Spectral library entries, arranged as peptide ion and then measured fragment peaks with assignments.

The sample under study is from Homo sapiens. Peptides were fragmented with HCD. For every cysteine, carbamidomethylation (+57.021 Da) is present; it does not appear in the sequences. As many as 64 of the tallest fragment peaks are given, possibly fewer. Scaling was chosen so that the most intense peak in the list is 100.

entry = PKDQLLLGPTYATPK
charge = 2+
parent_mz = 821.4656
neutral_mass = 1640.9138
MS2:
110.0716   10;
120.0806   20;
127.0867   5;
129.1025   100 "y1-18";
130.0861   9 "y1-17";
136.0757   15 "imm Y";
147.1129   31 "y1";
175.1187   14;
187.1438   5;
199.1805   20;
215.1398   5;
216.0983   5 "int DQ-28";
219.1131   5;
226.1180   5;
226.1553   58 "b2";
244.0927   11 "int DQ";
244.1659   87 "y2";
260.1972   9;
323.1706   6 "b3-18";
341.1826   21 "b3";
345.2148   24 "y3";
348.1564   23;
357.1756   17 "int DQL";
361.2443   27;
400.1819   5;
431.1903   5;
452.2122   9 "b4-17";
461.2396   10;
469.2412   11 "b4";
470.2555   10;
474.3278   15;
492.2905   5;
544.2781   28;
554.3259   13;
562.2831   15 "y5-17";
565.2983   9 "b5-17";
573.2682   12;
582.3223   27 "b5";
591.2766   10;
603.3763   8;
639.3472   8;
657.3635   15;
667.4116   11 "a6";
695.4112   33 "b6";
699.4765   8;
777.4127   23 "y7";
780.4948   9 "a7";
803.4585   15;
808.4929   31 "b7";
809.4847   8;
812.9608   9;
816.4191   12 "y8-18";
834.4366   69 "y8";
865.5143   14 "b8";
929.5054   5 "y9-18";
947.5231   52 "y9";
1060.6011   43 "y10";
1173.6829   18 "y11";
1284.7014   5;
1297.7163   5 "b12";
1301.7183   9;
1398.7616   15 "b13";
1416.7888   23;
1417.7640   12
Chance of being right: 0.99

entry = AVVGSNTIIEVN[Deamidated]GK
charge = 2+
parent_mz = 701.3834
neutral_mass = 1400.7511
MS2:
129.1028   25 "y1-18";
143.1184   91 "a2";
157.0975   9 "int VG";
171.1134   100 "b2";
173.1290   9;
175.1195   7;
183.0766   6;
189.0876   6;
199.0708   6;
201.1239   6;
204.1350   41 "y2";
215.1393   5 "int TI";
225.1607   15;
270.1816   18 "b3";
284.0097   6;
301.1512   6 "y3-18";
315.0409   49;
319.1617   84 "y3";
327.2044   6 "b4";
330.1298   15;
360.1529   7 "int GSNT";
416.2080   5;
418.2304   43 "y4";
441.2070   6;
455.2235   8;
473.2393   6;
496.9914   6;
507.9809   6;
529.2755   21 "y10-18^2";
546.2902   7;
547.2733   39 "y5";
554.2937   8;
598.8180   9;
607.3270   24 "y12-18^2";
611.3101   6 "b7-18";
616.3337   7 "y12^2";
628.6688   8;
642.3530   6 "y6-18";
658.3468   7;
659.3723   8;
660.3591   78 "y6";
683.3445   6;
695.0204   19;
695.3562   21;
695.6918   20;
715.3613   5;
765.8777   15;
769.8861   7;
773.4454   35 "y7";
797.4150   7;
829.9395   6;
830.4335   7;
874.4946   26 "y8";
988.5392   23 "y9";
1075.5720   19 "y10";
1114.5759   19 "y11-18";
1115.5795   20 "y11-17";
1132.5914   93 "y11";
1157.5424   6;
1213.6427   10 "y12-18";
1222.9508   6;
1231.6379   30;
1232.6660   27;
1326.5856   6
Chance of being right: 0.99

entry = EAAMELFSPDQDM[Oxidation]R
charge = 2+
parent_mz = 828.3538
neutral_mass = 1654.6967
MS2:
120.0811   32 "imm F";
127.0869   5;
128.0819   8;
129.1026   25;
130.0863   5;
136.0757   17;
147.1128   13;
157.1334   8;
159.0920   10;
173.0923   14 "a2";
173.1286   5;
175.0897   11 "int AM-28";
175.1192   24 "y1";
185.1290   10;
201.0867   25 "b2";
203.0852   15 "int AM";
226.1186   27;
227.1030   8;
242.1514   7;
243.1343   10 "int EL";
254.1136   13 "b3-18";
258.1554   12 "y2-64";
261.0909   30 "int ME";
272.1239   52 "b3";
295.1122   5;
300.1560   10;
309.1556   24;
322.1541   20 "y2";
327.1650   8;
332.1277   18 "int AME";
344.1824   8;
374.1737   17 "int MEL";
385.1540   16 "b4-18";
403.1664   13 "b4";
446.2602   10;
501.2421   12 "y4-64";
514.1921   20 "b5-18";
516.2491   5;
532.2055   17 "b5";
565.2382   19 "y4";
600.2710   9;
627.2803   5 "y10^2";
645.2954   12 "b6";
680.3669   5;
713.3221   45 "y6-64";
764.3599   9;
777.3196   89 "y6";
800.3528   59 "y7-64";
864.3513   100 "y7";
947.4217   70 "y8-64";
980.4763   5;
987.5056   10;
988.5277   5;
993.4041   6 "y8-18";
1011.4172   91 "y8";
1051.5039   9;
1052.5083   11;
1060.5051   43 "y9-64";
1124.5042   51 "y9";
1189.5588   24;
1253.5457   35 "y10";
1344.6849   8;
1367.6270   14;
1384.6071   10
Chance of being right: 0.99